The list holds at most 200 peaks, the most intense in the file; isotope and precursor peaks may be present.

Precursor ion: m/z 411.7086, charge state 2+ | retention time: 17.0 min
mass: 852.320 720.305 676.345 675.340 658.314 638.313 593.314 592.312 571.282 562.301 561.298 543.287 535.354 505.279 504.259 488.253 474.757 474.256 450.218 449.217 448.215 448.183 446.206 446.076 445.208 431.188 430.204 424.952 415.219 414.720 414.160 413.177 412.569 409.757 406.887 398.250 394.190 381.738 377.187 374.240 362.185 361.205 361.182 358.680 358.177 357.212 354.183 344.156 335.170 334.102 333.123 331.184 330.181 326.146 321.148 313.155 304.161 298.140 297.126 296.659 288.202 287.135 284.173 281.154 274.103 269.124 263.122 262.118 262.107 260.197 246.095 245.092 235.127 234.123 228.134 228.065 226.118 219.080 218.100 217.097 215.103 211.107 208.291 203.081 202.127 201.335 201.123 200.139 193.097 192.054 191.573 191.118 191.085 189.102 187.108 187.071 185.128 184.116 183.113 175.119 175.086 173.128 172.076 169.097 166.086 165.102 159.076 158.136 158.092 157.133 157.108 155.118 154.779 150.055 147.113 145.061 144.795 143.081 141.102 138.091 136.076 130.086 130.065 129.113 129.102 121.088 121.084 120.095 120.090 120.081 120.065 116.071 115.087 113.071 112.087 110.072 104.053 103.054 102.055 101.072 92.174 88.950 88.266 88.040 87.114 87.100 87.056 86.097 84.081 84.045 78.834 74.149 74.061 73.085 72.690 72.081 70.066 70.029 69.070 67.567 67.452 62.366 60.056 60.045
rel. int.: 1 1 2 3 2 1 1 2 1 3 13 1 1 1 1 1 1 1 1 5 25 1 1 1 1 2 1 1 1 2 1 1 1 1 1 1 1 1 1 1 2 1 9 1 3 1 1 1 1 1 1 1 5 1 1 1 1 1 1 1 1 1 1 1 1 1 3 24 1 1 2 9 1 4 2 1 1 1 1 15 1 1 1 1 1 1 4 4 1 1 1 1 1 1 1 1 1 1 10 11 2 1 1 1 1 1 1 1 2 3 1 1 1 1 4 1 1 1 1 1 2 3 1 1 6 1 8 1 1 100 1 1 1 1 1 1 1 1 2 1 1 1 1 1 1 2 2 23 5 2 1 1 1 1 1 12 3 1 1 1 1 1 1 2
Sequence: FNISGER
Assignment confidence: firm
Could also be: none
Monoisotopic mass: 821.4032 Da
Precursor error: -0.6 ppm
Matched intensity: 72%
Cleavages seen: 6 of 6
Identified fragments: 175.119 is y1; 304.161 is y2; 361.182 is y3; 448.215 is y4; 561.298 is y5; 281.154 is y5^2; 675.340 is y6; 262.118 is b2; 157.108 is y1-H2O; 158.092 is y1-NH3; 287.135 is y2-NH3; 344.156 is y3-NH3; 430.204 is y4-H2O; 431.188 is y4-NH3; 543.287 is y5-H2O; 658.314 is y6-NH3; 245.092 is b2-NH3; 358.177 is b3-NH3; 445.208 is b4-NH3; 234.123 is a2; 145.061 is internal SG; 159.076 is internal GE-CO; 173.128 is internal IS-CO; 183.113 is internal IS-H2O; 187.071 is internal GE; 200.139 is internal NI-CO; 201.123 is internal IS; 228.134 is internal NI; 274.103 is internal SGE; 60.045 is immonium S; 84.045 is immonium E-H2O; 86.097 is immonium L/I; 87.056 is immonium N; 102.055 is immonium E; 112.087 is immonium R-NH3; 120.081 is immonium F; 129.113 is immonium R; 87.100 is immonium L/I iso1; 121.084 is immonium F iso1; 184.116 is internal IS-H2O iso1; 202.127 is internal IS iso1; 235.127 is a2 iso1; 246.095 is b2-NH3 iso1; 263.122 is b2 iso1; 362.185 is y3 iso1; 449.217 is y4 iso1; 450.218 is y4 iso2; 562.301 is y5 iso1; 676.345 is y6 iso1

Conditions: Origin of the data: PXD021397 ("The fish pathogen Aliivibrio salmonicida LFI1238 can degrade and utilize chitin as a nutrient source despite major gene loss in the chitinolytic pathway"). Taxon: Aliivibrio salmonicida LFI1238. Recorded for this sample: strain: LFI1238; medium: minimal medium with 1% beta-chitin as sole carbon source; time: mid-exponential phase. Enzymatic digestion was performed using trypsin. Run on Q Exactive, fragmented with HCD.